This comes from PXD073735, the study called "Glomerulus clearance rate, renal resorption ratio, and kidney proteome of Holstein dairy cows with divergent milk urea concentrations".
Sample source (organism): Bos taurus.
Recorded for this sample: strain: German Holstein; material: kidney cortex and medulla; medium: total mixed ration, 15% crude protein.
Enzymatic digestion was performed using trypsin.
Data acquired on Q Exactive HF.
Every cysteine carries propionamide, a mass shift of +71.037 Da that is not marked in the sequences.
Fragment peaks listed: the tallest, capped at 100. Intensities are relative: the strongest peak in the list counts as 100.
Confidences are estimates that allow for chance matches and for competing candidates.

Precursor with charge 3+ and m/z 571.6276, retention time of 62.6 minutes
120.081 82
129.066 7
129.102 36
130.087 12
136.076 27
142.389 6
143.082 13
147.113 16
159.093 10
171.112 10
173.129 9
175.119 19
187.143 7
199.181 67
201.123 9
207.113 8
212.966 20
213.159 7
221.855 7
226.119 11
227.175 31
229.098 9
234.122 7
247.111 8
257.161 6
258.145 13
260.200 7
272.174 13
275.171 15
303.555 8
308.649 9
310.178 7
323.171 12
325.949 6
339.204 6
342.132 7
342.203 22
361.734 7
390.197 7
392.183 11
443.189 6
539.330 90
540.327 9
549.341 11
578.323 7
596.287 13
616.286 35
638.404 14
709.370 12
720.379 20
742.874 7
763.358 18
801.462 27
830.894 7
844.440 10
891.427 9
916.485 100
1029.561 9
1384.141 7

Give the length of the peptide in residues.
15 residues in total.

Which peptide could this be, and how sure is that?
AAMPPQIIQFPEDQK [firm, 99%]

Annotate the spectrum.
120.081: F immonium; 129.102: y1-H2O; 130.087: y1-NH3; 143.082: b2; 147.113: y1; 257.161: y2-H2O; 258.145: y2-NH3; 275.171: y2; 308.649: y5²⁺; 323.171: internal PPQ; 339.204: internal PQI; 342.132: internal PED; 390.197: y3; 549.341: internal PPQII; 596.287: b6; 616.286: y5; 709.370: b7; 720.379: y12²⁺; 763.358: y6; 891.427: y7
Probable co-eluting peptide: LLDYVPIGPR, charge 2, m/z 571.83; its peaks: 175.119: y1; 227.175: b2; 342.203: b3; 539.330: y5; 801.462: y7; 916.485: y8